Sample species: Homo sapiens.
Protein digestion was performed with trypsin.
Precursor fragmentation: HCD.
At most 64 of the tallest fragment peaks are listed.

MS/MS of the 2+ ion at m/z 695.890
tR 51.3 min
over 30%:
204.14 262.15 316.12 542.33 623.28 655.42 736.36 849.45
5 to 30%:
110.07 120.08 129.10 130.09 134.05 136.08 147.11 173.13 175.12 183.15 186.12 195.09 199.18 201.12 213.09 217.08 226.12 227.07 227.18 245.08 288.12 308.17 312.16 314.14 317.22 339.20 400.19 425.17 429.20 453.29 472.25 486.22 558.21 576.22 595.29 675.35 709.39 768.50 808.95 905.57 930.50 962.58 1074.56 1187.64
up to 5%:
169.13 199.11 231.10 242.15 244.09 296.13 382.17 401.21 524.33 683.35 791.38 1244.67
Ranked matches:
* (+42.01)-SDALGHILPQLGK | high, 99%
Mods: acetylation on the N-terminus
Bonds covered: 10 of 12
Protein: Phosphatidate phosphatase LPIN3 (LPIN3, Q9BQK8)
Location: 652-664
Taxon: Homo sapiens
Residues the ladder does not order: S1-D2, P9-Q10
Marked peaks:
110.07,immonium H
129.10,y1-18
130.09,y1-17
147.11,y1
186.12,y2-18
195.09,int. GH
199.18,int. IL-28
204.14,y2
217.08,a2
226.12,int. PQ
227.07,b2-18
227.18,int. IL
242.15,int. QL
245.08,b2
288.12,a3
308.17,int. LGH
316.12,b3
317.22,y3
339.20,int. LPQ
429.20,b4
453.29,y8^2+
486.22,b5
542.33,y5
595.29,a6
623.28,b6
655.42,y6
736.36,b7
768.50,y7
849.45,b8
962.58,y9
1074.56,b10
1187.64,b11
1244.67,b12